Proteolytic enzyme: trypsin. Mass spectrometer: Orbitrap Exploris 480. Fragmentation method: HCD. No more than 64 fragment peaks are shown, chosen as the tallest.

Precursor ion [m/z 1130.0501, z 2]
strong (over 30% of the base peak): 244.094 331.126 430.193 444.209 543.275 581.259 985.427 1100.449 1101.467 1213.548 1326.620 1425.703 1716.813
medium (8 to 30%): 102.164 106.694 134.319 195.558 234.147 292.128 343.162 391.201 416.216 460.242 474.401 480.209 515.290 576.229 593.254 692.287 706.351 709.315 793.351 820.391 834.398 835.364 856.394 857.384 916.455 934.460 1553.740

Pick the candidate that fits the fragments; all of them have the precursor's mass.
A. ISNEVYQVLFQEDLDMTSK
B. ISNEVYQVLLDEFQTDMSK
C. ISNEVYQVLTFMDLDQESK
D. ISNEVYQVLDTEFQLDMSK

Candidate B: ISNEVYQVLLDEFQTDMSK. Match counts for b and y ions: 11 for A, 16 for B, 10 for C and 11 for D.

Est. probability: 0.99
Peak identities: {"y2": 234.147, "y4": 480.209, "y5": 581.259, "y6": 709.315, "y7": 856.394, "y8": 985.427, "y9": 1100.449, "y10": 1213.548, "y11": 1326.620, "y12": 1425.703, "y13": 1553.740, "y14": 1716.813, "b4": 444.209, "b5": 543.275, "b6": 706.351, "b7": 834.398, "y6-NH3": 692.287, "b8-NH3": 916.455, "a4": 416.216, "int NE": 244.094, "int YQ": 292.128, "int SNE": 331.126, "int NEV": 343.162, "int SNEV": 430.193}